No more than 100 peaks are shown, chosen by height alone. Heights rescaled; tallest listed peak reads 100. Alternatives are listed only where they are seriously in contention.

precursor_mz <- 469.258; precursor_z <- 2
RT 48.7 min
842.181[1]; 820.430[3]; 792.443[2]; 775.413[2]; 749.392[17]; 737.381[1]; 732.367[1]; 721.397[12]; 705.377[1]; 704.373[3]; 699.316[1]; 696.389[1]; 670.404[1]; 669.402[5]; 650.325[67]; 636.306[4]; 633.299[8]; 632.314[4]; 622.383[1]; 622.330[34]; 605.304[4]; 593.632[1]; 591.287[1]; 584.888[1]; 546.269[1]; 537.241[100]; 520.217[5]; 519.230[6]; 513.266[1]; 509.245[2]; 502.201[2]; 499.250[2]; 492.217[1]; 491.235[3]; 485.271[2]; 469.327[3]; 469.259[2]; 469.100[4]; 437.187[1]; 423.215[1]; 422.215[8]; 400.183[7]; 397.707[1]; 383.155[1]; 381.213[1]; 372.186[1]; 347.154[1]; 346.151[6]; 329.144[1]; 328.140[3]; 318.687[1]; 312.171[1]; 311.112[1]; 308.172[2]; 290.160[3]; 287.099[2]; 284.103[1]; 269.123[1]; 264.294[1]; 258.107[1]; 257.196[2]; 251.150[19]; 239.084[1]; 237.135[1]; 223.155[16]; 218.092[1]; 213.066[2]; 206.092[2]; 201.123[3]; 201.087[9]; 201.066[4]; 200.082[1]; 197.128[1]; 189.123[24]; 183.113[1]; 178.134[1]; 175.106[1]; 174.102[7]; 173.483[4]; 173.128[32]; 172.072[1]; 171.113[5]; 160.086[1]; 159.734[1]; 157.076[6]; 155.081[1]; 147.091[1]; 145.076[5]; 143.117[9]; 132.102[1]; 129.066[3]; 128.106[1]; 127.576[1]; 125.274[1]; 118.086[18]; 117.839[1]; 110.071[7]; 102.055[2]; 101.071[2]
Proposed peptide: HIGNDIVAV (prob. 99%)
Mods: none
Elemental formula: C41H68N12O13
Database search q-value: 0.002
Protein: Rap1 GTPase-activating protein 1 (RAP1GAP, P47736)
Location: 287-295
Taxon: Homo sapiens
Peak annotations: 110.071 (immonium H); 118.086 (y(1)); 171.113 (y(2)-H2O); 172.072 (GN internal); 189.123 (y(2)); 223.155 (a(2)); 251.150 (b(2)); 269.123 (b(5)²⁺); 287.099 (GND internal); 290.160 (b(3)-H2O); 308.172 (b(3)); 400.183 (IGND internal); 422.215 (b(4)); 423.215 (b(4) M+1); 469.259 (p²⁺); 509.245 (a(5)); 519.230 (b(5)-H2O); 520.217 (b(5)-NH3); 537.241 (b(5)); 622.330 (a(6)); 632.314 (b(6)-H2O); 633.299 (b(6)-NH3); 650.325 (b(6)); 721.397 (a(7)); 732.367 (b(7)-NH3); 749.392 (b(7)); 792.443 (a(8)); 820.430 (b(8))

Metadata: Sample species: Homo sapiens. Sample conditions: run type: fraction series; strain: SK-N-MC expressing HLA-A*02:01; material: cells; health: Ewing sarcoma; treatment: untreated; extract: HLA class I peptides (bb7.2 immunoprecipitation); fraction: 7. The analysis was done without digesting the sample with a protease. The instrument used was Orbitrap Fusion.